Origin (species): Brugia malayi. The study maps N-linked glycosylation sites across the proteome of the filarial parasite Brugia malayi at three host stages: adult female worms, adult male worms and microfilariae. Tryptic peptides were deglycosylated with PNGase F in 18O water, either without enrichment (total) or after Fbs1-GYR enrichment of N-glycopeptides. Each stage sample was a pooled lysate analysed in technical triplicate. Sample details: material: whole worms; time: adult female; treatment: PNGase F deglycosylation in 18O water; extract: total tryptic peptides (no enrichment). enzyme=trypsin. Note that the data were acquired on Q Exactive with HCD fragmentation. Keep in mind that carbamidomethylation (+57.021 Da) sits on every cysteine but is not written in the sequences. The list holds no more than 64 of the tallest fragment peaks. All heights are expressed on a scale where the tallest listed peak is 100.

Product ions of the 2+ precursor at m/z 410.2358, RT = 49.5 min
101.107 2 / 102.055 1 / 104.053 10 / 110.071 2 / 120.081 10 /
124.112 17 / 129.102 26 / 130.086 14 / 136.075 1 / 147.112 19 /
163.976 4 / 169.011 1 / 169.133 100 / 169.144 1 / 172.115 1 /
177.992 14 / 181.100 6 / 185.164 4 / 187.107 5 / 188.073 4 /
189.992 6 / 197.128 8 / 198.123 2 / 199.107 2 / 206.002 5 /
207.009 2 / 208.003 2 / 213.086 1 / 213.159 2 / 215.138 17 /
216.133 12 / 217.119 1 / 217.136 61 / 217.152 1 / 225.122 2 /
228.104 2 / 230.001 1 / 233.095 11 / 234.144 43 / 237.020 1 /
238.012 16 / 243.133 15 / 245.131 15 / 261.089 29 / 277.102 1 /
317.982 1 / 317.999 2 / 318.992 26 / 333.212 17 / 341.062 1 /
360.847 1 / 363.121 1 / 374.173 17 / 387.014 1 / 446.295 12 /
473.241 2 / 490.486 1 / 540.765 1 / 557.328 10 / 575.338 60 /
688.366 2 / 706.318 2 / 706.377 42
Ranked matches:
  LMELVSK 99%
PTMs: none
Formula: C36H66N8O11S
Theoretical neutral mass: 818.4572 Da
Precursor error: -0.2 ppm
Protein match: Fatty acid synthase (Bm2014, A0A4E9F532)
Location: 1030-1036
Measured neutral mass: 818.457 Da
Annotation: 101.107 is imm(K); 102.055 is imm(E); 104.053 is imm(M); 129.102 is y1-H2O; 130.086 is y1-NH3; 147.112 is y1; 185.164 is internal LV-CO; 187.107 is internal VS; 213.159 is internal LV; 215.138 is y4-NH3^2; 216.133 is y2-H2O; 217.119 is y2-NH3; 217.136 is a2; 225.122 is internal EL-H2O; 233.095 is internal ME-CO; 234.144 is y2; 243.133 is internal EL; 245.131 is b2; 261.089 is internal ME; 333.212 is y3; 374.173 is b3; 446.295 is y4; 473.241 is internal MELV; 557.328 is y5-H2O; 575.338 is y5; 688.366 is y6-H2O; 706.377 is y6